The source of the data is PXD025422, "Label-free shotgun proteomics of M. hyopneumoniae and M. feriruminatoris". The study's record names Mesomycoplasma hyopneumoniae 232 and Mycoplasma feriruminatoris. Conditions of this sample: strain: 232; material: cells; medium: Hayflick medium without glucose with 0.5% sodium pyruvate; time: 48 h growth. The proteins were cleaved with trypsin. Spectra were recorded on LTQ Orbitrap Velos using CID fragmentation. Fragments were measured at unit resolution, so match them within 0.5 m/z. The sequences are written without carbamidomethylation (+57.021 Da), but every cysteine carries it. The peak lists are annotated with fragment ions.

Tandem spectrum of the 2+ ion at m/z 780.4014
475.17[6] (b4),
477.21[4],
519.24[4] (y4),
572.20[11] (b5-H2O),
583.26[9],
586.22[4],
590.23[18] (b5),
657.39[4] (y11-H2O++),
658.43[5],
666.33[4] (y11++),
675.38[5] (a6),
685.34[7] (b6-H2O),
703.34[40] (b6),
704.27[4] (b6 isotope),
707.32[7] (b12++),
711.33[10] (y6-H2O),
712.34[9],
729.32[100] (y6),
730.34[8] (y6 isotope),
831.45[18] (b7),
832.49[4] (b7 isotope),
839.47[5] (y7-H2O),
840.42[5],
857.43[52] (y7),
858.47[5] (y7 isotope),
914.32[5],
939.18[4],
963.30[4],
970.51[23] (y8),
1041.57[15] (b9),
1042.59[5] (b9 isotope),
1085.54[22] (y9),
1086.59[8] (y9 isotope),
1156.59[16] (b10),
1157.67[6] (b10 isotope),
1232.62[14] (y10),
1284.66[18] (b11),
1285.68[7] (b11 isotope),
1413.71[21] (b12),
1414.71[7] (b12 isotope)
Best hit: LDVFDLKPLDQEQ - confident, 99%
Modifications: none | Formula: C70H110N16O24 | Calculated mass: 1558.7879 Da | Matched intensity: 91% | Bonds covered: 10 of 12 | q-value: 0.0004 | Protein match: Uncharacterized protein (mhp385, Q600R9) | Protein's organism: Mesomycoplasma hyopneumoniae | Observed mass: 1558.788 Da | Specificity: one end was not made by the enzyme